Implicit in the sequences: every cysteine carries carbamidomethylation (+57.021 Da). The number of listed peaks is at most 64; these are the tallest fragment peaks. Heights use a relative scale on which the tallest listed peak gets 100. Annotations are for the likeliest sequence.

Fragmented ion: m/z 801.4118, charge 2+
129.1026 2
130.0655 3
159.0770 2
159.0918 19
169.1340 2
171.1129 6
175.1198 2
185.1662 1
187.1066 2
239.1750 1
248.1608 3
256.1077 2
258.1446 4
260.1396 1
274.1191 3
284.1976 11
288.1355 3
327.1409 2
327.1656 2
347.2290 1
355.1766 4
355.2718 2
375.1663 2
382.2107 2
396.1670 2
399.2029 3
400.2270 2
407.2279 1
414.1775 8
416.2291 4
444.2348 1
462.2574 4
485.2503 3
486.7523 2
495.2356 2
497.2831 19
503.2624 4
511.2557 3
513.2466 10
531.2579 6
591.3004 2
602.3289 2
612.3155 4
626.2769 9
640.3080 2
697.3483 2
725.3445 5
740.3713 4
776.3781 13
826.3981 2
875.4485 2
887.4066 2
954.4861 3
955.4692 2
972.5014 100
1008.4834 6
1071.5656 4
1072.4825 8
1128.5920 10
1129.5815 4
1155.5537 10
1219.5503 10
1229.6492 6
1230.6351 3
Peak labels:
mz,ion
248.1608,y(2)
347.2290,y(3)
462.2574,y(4)
591.3004,y(5)
776.3781,y(7)
875.4485,y(8)
972.5014,y(9)
486.7523,y(9)++
1071.5656,y(10)
1128.5920,y(11)
1229.6492,y(12)
187.1066,b(2)
531.2579,b(5)
129.1026,y(1)-H2O
954.4861,y(9)-H2O
955.4692,y(9)-NH3
355.1766,b(3)-H2O
513.2466,b(5)-H2O
612.3155,b(6)-H2O
503.2624,a(5)
159.0770,internal TG
256.1077,internal SW-H2O
258.1446,internal TGV
260.1396,internal WT-CO
274.1191,internal SW
288.1355,internal WT
375.1663,internal SWT
382.2107,internal PVGQ
511.2557,internal PVGQE
626.2769,internal PVGQED
159.0918,imm(W)
Putative IDs:
#1 VSWTGVPVGQEDVTK, high
Formula: C71H112N18O24 | Cleavages seen: 11 of 14 | Protein match: Activator of Hsp90 ATPase AHSA1-like N-terminal domain-containing protein (BJF96_g2998, A0A2J8EUH5) | Residues: 290-304 | Observed mass: 1600.809 Da | Order not fixed by the main ion series: V1-S2, G9-Q10, T14-K15

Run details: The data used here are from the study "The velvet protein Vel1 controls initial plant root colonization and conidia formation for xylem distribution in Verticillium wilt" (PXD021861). Sample: Verticillium dahliae JR2. Conditions of this sample: strain: JR2; material: mycelium; medium: potato dextrose medium; time: 72 h growth; extract: GFP-Trap affinity pull-down. Cleavage enzyme: trypsin. Source instrument: Q Exactive HF. These are deconvoluted peaks, so an ion of higher charge, the precursor included, can appear at its 1+ m/z.